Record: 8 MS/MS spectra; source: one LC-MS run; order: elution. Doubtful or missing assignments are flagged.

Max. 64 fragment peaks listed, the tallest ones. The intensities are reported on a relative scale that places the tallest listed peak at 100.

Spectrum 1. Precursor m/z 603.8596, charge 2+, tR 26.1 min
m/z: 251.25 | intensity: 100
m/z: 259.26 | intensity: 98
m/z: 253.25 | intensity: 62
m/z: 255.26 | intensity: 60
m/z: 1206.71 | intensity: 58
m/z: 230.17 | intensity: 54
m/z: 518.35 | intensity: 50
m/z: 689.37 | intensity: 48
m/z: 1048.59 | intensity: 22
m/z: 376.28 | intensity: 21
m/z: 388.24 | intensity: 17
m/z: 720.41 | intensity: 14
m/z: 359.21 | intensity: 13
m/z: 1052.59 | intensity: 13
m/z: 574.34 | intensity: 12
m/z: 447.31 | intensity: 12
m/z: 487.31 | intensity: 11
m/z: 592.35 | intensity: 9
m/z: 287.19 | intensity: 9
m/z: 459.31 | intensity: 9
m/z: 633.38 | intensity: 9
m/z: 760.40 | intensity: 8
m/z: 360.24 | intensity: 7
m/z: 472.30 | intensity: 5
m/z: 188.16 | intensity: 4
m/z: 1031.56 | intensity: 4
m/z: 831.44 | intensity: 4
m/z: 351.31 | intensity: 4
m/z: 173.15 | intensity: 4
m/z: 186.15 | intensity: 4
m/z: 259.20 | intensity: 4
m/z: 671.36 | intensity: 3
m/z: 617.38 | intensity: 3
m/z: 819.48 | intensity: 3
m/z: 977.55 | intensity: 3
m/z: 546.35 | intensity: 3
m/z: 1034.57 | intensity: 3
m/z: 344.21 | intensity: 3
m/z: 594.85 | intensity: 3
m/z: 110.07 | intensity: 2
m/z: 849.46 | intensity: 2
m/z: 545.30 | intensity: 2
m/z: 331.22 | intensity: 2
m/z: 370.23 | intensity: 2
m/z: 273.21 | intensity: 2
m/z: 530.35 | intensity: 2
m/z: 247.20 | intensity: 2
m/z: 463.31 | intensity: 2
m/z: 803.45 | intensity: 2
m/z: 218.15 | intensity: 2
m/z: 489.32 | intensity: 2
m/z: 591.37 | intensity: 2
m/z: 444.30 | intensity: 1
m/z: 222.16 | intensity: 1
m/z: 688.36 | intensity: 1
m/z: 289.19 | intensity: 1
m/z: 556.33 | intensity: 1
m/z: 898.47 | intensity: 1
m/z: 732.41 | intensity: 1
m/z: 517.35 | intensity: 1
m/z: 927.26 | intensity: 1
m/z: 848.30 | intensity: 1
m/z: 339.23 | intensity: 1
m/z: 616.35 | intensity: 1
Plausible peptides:
- (+229.16)-GTVSN(+0.98)AAK(+229.16) 99%
Ion assignments: cleaved tag 230.17 | a1 259.20 | b1 287.19 | a2 360.24 | b2-H2O 370.23 | y1 376.28 | b2 388.24 | y2 447.31 | a3 459.31 | b3 487.31 | y3 518.35 | a4 546.35 | b4-H2O 556.33 | b4 574.34 | precursor-H2O 2+ 594.85 | y4-NH3 616.35 | y4 633.38 | b5-H2O 671.36 | b5 689.37 | y5 720.41 | a6 732.41 | b6 760.40 | a7 803.45 | y6 819.48 | b7 831.44 | precursor 1206.71

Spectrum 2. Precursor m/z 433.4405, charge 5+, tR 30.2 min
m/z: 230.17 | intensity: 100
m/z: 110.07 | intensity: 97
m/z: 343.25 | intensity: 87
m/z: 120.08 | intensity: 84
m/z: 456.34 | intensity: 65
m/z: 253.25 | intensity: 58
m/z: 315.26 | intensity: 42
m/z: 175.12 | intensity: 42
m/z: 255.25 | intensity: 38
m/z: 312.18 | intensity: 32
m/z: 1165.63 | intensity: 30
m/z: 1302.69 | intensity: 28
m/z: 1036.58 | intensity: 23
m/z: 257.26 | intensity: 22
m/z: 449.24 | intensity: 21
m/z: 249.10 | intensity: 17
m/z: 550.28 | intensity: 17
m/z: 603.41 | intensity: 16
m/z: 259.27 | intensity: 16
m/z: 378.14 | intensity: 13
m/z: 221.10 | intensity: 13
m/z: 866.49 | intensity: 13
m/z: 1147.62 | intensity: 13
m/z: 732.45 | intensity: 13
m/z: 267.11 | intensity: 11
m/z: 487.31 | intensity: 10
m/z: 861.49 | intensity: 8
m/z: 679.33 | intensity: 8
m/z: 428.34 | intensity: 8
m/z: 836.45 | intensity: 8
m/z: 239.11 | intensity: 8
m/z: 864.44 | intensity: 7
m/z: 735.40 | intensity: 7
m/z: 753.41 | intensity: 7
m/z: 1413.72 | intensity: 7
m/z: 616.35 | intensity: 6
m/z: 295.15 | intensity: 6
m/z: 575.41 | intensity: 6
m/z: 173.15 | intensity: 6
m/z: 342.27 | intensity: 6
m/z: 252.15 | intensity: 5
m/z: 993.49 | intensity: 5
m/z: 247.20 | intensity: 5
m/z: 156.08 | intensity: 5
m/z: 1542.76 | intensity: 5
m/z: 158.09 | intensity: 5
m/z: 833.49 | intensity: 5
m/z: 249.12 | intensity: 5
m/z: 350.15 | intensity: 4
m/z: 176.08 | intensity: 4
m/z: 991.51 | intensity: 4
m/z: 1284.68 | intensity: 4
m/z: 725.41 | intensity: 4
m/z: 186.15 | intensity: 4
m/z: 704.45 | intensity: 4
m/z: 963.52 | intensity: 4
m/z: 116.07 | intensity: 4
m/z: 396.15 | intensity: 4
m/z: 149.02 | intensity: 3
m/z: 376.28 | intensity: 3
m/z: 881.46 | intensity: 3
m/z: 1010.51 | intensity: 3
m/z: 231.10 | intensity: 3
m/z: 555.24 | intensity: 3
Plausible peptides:
- (+229.16)-ILFEEHEK(+229.16)ETHHR 75%
Ion assignments: imm(H) 110.07 | imm(F) 120.08 | y1-NH3 158.09 | y1 175.12 | TH-H2O internal 221.10 | cleaved tag 230.17 | ET internal 231.10 | TH internal 239.11 | EH-H2O internal 249.10 | EH internal 267.11 | y2-NH3 295.15 | y2 312.18 | a1 315.26 | b1 343.25 | EEH-H2O internal 378.14 | EEH internal 396.15 | a2 428.34 | y3 449.24 | b2 456.34 | EK(+229.16) internal 487.31 | y4 550.28 | a3 575.41 | b3 603.41 | EK(+229.16)E internal 616.35 | y5 679.33 | a4 704.45 | K(+229.16)ETH internal 725.41 | b4 732.45 | EHEK(+229.16) internal 753.41 | a5 833.49 | b5 861.49 | y6 1036.58 | y7-H2O 1147.62 | y7 1165.63 | y8-H2O 1284.68 | y8 1302.69 | y9-H2O 1413.72 | y10-H2O 1542.76

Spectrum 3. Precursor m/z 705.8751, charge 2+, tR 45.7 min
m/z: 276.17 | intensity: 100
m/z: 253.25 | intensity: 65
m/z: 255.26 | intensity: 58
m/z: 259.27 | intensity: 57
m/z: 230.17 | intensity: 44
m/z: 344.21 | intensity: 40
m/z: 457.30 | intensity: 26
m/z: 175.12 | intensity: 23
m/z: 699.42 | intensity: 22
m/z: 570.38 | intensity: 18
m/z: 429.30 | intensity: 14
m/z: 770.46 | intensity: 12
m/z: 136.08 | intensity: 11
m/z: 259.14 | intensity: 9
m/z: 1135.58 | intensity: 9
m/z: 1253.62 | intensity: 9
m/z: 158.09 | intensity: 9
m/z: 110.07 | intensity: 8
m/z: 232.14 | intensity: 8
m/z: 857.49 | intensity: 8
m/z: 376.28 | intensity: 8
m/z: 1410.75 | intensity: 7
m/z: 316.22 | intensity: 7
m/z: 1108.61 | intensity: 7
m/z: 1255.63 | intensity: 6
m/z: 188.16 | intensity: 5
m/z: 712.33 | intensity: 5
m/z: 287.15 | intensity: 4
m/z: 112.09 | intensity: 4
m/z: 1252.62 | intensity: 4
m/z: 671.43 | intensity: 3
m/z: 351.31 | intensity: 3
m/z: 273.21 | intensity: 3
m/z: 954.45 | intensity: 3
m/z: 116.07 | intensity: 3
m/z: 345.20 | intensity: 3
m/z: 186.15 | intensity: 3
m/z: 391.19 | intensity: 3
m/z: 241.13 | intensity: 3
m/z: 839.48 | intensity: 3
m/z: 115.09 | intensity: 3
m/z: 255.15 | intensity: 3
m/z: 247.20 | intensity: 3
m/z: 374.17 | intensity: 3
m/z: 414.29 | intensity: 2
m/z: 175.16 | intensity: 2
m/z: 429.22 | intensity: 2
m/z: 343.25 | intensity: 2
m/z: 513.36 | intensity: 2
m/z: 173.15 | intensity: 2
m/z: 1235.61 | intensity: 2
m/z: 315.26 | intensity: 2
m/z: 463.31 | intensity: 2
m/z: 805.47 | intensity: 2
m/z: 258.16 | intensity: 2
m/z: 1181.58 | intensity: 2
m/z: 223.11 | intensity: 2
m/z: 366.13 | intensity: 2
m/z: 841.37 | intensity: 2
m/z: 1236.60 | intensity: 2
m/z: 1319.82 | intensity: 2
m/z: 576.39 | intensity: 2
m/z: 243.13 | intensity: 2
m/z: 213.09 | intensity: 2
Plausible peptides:
- (+229.16)-NILEASYN(+0.98)TR 99%
Ion assignments: imm(R-NH3) 112.09 | imm(Y) 136.08 | y1-NH3 158.09 | y1 175.12 | cleaved tag 230.17 | LE internal 243.13 | y2-H2O 258.16 | y2-NH3 259.14 | y2 276.17 | a1 316.22 | b1 344.21 | SYN(+0.98) internal 366.13 | y3-NH3 374.17 | y3 391.19 | a2 429.30 | b2 457.30 | b3 570.38 | a4 671.43 | b4 699.42 | y6 712.33 | b5 770.46 | b6-H2O 839.48 | y7 841.37 | b6 857.49 | y8 954.45 | b8 1135.58 | precursor 1410.75

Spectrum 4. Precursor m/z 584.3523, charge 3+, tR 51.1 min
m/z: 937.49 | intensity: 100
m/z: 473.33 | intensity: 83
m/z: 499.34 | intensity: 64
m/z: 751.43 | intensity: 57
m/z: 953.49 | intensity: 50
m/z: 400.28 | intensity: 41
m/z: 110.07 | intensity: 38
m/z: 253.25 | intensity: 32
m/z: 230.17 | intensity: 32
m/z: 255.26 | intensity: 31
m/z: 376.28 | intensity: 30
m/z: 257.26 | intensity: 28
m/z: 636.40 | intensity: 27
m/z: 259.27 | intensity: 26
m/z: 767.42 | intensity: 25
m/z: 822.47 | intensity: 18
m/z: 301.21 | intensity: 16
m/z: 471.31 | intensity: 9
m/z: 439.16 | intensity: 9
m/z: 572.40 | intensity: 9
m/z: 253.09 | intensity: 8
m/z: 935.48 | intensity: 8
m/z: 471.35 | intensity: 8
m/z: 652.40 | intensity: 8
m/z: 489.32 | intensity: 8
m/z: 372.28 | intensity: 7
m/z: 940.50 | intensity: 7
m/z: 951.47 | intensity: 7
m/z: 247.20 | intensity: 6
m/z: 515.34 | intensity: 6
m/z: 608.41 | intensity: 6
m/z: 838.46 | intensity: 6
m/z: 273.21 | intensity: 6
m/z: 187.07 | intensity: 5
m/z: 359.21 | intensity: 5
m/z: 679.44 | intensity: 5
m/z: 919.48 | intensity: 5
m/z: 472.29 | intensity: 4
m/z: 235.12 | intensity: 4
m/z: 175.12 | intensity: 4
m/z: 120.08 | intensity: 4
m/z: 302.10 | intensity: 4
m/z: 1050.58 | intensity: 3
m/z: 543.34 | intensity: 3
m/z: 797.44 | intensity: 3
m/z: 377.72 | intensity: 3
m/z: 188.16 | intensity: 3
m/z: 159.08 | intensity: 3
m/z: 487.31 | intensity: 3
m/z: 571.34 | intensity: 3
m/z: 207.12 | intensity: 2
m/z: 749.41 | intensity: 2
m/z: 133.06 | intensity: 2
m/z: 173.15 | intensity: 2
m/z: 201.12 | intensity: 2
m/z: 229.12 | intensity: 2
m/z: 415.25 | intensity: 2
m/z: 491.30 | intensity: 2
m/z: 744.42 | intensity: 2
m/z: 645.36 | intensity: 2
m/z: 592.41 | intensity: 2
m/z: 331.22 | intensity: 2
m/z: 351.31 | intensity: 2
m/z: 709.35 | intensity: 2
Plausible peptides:
- (+229.16)-AVVH(+15.99)DADLIVPK(+229.16) 60%
Ion assignments: imm(H) 110.07 | DA-CO internal 159.08 | DA internal 187.07 | DL-CO internal 201.12 | DL internal 229.12 | cleaved tag 230.17 | a1 273.21 | b1 301.21 | DAD internal 302.10 | a2 372.28 | y1 376.28 | b2 400.28 | a3 471.35 | y2 473.33 | b3 499.34 | y3 572.40 | b4 652.40 | b5-H2O 749.41 | b5 767.42 | b6 838.46 | b7-H2O 935.48 | b7 953.49

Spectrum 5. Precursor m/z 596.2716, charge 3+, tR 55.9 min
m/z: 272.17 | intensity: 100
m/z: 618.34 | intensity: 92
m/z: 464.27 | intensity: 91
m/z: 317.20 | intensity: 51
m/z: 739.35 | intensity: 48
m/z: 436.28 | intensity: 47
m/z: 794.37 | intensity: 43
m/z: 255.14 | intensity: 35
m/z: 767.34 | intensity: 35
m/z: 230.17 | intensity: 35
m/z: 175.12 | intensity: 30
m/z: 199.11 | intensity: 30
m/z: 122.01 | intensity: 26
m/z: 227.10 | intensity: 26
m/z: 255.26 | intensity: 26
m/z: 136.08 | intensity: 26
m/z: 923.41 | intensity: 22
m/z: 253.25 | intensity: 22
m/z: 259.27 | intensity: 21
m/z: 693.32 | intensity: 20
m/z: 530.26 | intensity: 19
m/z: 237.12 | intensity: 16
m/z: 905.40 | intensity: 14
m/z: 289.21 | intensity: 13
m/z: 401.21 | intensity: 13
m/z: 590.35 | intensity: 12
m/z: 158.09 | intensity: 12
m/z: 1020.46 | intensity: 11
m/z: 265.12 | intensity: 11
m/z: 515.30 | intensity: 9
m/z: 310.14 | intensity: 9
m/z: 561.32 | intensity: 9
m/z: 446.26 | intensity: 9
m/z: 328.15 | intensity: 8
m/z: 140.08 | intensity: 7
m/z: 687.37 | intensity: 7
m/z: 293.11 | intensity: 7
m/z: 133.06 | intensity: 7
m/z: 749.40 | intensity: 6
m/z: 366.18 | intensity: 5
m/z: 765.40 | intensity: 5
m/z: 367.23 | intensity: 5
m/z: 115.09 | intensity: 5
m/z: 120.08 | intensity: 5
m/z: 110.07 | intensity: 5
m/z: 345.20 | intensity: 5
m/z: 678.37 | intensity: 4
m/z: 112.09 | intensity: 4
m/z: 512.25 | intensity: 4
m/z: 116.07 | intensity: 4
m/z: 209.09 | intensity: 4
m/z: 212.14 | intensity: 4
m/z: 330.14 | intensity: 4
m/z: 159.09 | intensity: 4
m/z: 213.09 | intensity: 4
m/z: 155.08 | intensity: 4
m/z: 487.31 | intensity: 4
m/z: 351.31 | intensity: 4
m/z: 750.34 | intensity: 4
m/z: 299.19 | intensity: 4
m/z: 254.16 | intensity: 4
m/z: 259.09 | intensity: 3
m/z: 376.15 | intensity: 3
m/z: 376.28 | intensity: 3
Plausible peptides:
- [+229.1629]-SFPGC[+45.9877]PETYEEPR 90%
Ion assignments: imm(R-NH3) 112.09 | imm(F) 120.08 | imm(Y) 136.08 | PG internal 155.08 | y1-NH3 158.09 | y1 175.12 | PE-CO internal 199.11 | PE-H2O internal 209.09 | PE internal 227.10 | cleaved tag 230.17 | TY-CO internal 237.12 | y2-H2O 254.16 | y2-NH3 255.14 | EE internal 259.09 | TY internal 265.12 | y2 272.17 | a1 289.21 | YE internal 293.11 | PET-H2O internal 310.14 | b1 317.20 | PET internal 328.15 | y3 401.21 | a2 436.28 | b2-H2O 446.26 | b2 464.27 | y4-H2O 512.25 | y4 530.26 | b3 561.32 | a4 590.35 | b4 618.34 | y5 693.32 | a5 739.35 | b5 767.34 | y6 794.37 | y7-H2O 905.40 | y7 923.41 | y8 1020.46

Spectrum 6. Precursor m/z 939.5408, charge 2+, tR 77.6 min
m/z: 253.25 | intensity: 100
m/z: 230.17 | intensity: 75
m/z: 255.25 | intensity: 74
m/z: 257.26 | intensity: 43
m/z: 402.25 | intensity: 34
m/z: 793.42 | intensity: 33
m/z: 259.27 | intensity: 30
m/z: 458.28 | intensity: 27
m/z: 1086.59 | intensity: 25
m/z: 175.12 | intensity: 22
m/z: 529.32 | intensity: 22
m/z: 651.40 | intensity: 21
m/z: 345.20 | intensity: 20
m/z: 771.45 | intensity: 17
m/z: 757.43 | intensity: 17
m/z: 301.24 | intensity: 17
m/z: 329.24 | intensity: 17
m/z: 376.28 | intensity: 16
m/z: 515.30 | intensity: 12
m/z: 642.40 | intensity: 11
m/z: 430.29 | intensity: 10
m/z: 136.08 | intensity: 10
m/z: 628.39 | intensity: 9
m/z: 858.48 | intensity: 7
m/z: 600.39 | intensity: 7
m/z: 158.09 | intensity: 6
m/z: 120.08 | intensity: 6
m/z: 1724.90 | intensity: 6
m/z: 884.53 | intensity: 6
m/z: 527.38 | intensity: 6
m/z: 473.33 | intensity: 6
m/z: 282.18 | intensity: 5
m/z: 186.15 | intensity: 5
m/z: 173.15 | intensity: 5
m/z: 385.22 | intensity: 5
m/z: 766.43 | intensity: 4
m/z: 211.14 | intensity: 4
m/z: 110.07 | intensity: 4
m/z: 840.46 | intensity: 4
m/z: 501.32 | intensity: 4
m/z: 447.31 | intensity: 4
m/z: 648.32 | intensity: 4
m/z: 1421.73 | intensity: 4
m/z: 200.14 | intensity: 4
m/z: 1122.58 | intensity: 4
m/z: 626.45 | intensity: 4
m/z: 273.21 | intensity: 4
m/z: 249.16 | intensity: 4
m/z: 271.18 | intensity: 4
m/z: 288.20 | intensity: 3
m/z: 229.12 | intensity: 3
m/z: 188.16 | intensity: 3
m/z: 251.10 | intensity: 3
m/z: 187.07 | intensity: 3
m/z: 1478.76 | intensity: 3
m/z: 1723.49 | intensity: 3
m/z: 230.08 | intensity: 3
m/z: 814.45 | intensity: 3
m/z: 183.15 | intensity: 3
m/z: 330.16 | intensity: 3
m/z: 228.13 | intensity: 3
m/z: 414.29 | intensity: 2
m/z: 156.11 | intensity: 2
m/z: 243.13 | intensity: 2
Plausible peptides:
- (+229.16)-DLALELVEN(+0.98)GFAK(+229.16) 90%
Ion assignments: imm(F) 120.08 | cleaved tag 230.17 | b1 345.20 | y1 376.28 | a2 430.29 | y2 447.31 | b2 458.28 | a3 501.32 | b3 529.32 | b4 642.40 | y4 651.40 | y5 766.43 | b5 771.45 | b6 884.53

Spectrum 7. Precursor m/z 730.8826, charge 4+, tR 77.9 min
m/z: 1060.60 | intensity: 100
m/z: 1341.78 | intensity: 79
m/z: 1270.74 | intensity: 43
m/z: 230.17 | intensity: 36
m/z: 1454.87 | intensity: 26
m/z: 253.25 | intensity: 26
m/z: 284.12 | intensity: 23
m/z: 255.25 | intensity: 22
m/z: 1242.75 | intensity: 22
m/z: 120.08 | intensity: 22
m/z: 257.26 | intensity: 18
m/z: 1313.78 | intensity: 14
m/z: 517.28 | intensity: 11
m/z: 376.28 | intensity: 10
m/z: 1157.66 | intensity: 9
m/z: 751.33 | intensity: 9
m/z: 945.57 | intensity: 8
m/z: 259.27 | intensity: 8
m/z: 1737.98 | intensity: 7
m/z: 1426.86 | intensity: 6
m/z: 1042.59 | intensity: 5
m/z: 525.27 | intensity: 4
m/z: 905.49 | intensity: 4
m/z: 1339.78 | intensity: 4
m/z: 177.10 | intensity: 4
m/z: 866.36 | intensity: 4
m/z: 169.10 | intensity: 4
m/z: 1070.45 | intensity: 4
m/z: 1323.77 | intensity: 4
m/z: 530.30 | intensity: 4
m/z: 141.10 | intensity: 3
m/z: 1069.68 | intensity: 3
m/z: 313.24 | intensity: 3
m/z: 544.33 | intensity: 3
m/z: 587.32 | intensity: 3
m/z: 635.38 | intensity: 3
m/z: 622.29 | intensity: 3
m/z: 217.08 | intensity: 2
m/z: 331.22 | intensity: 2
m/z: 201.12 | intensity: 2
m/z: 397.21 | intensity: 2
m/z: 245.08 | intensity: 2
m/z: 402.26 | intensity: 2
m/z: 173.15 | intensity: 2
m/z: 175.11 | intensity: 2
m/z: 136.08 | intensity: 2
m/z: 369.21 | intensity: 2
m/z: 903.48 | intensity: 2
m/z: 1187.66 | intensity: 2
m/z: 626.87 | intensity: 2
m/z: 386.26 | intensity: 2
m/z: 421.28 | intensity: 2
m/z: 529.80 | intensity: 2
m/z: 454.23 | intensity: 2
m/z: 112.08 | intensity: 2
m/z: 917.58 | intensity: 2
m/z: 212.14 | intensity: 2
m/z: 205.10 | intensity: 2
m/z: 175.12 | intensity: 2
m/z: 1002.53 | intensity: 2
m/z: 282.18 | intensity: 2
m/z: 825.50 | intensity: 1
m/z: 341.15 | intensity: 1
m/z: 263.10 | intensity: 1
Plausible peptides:
- [+229.1629]-TADAK[+229.1629]DPLAIPADLGFDED[-18.0106]C[+45.9877]K[+229.1629] 35%
Ion assignments: imm(F) 120.08 | PA-CO internal 141.10 | PA internal 169.10 | GF-CO internal 177.10 | GF internal 205.10 | DE-CO internal 217.08 | cleaved tag 230.17 | DE internal 245.08 | FD internal 263.10 | PLA internal 282.18 | PAD internal 284.12 | b1 331.22 | y1 376.28 | DPLA internal 397.21 | b2 402.26 | PADLG internal 454.23 | b3 517.28 | y2 525.27 | DAK[+229.1629] internal 544.33 | y3 622.29 | b8-H2O 2+ 626.87 | y4 751.33 | y5 866.36 | a5 917.58 | b5 945.57 | b6-H2O 1042.59 | b6 1060.60 | y7 1070.45 | b7 1157.66 | a8 1242.75 | b8 1270.74 | a9 1313.78 | b9-H2O 1323.77 | b9 1341.78 | a10 1426.86 | b10 1454.87 | b13 1737.98

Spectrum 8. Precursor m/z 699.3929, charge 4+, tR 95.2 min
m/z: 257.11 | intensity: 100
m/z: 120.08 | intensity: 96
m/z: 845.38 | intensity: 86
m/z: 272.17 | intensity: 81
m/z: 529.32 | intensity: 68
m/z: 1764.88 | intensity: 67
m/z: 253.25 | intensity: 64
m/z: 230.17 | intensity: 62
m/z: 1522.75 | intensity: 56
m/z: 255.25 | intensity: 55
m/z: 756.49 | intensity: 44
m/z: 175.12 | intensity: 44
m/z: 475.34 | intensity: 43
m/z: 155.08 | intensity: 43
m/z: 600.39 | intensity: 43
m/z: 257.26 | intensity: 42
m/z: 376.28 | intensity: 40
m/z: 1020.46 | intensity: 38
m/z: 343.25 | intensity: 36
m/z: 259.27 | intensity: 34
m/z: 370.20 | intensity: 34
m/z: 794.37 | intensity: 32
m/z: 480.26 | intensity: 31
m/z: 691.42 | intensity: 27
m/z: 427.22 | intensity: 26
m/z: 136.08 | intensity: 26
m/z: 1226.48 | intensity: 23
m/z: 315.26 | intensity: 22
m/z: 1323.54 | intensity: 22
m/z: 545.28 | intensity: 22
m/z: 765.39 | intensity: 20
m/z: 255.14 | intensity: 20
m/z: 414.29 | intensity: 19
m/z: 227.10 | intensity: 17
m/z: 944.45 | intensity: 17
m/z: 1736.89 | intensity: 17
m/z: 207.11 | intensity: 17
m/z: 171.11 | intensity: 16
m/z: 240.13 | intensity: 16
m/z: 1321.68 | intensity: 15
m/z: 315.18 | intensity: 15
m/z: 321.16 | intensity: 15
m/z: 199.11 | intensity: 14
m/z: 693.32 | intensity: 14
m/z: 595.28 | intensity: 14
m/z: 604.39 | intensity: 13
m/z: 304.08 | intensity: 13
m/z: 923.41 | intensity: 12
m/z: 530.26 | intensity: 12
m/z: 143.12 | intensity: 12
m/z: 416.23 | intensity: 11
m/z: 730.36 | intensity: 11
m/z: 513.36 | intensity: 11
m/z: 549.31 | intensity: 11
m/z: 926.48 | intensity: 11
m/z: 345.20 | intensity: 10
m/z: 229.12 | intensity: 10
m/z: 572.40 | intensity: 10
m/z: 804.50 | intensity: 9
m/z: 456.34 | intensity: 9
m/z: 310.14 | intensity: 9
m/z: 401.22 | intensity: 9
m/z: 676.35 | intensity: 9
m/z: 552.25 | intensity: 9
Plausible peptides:
- (+229.16)-ILGSVGVEAEDSNIELLLSEVK(+229.16), carrying a sodium ion in place of a proton (+21.982 Da) at an undetermined site 90%
Ion assignments: cleaved tag 230.17 | a1 315.26 | b1 343.25 | y1 376.28 | b2 456.34 | y2 475.34 | b3 513.36 | a4 572.40 | b4 600.39 | y3 604.39 | y4 691.42 | b6 756.49 | y5 804.50 | b11 1321.68 | b13 1522.75 | a15 1736.89 | b15 1764.88

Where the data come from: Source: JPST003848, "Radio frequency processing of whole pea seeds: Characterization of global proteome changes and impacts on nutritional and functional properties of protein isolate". The analysed material came from Lathyrus oleraceus subsp. oleraceus. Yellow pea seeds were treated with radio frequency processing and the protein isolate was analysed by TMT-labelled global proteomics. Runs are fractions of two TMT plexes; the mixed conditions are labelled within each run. Conditions of this sample: material: seed protein isolate. Digestion was done with trypsin. Data were collected on Q Exactive.